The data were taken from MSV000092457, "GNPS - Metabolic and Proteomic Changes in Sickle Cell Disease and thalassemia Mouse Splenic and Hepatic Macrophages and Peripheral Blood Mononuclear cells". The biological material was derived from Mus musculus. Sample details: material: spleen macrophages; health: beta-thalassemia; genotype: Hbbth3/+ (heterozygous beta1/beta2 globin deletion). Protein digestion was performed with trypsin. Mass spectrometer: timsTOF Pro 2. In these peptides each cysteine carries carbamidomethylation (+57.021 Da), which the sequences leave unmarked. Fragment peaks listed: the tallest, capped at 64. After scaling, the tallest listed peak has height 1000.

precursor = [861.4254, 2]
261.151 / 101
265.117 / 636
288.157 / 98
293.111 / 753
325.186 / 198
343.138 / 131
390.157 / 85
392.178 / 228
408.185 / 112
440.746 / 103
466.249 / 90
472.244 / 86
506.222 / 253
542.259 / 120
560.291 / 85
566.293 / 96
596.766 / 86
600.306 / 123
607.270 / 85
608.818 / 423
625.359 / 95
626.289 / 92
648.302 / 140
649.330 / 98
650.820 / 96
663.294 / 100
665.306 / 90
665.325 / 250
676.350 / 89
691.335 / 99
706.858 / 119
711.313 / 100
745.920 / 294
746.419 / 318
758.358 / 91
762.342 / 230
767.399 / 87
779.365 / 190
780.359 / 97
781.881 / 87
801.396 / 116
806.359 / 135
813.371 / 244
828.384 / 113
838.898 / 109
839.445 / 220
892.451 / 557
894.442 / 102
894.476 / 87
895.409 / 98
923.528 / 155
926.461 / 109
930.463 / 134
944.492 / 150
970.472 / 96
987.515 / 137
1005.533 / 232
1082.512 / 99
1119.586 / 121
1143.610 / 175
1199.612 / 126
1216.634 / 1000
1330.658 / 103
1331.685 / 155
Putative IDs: {"YEVNPNLINQFENK": "99%"}
Modified residues: none
Chemical formula: C77H116N20O25
Precursor mass error: -3.4 ppm
Intensity explained: 57%
Cleavages seen: 9 of 13
Organism: Mus musculus
Neutral mass: 1720.836 Da
Order not fixed by the main ion series: Y1-E2, Q10-E12, N13-K14
Annotated peaks: y_2+ (261.151), a_2+ (265.117), b_2+ (293.111), int PNL (325.186), b_3+ (392.178), b_4+ (506.222), y_9++ (560.291), y_10-NH3++ (600.306), y_10++ (608.818), y_5-NH3+ (648.302), y_5+ (665.325), y_12-NH3++ (706.858), y_6-NH3+ (762.342), y_6+ (779.365), b_7-NH3+ (813.371), y_7+ (892.451), b_8-NH3+ (926.461), y_8-H2O+ (987.515), y_8+ (1005.533), y_9+ (1119.586), y_10-NH3+ (1199.612), y_10+ (1216.634), y_11+ (1330.658)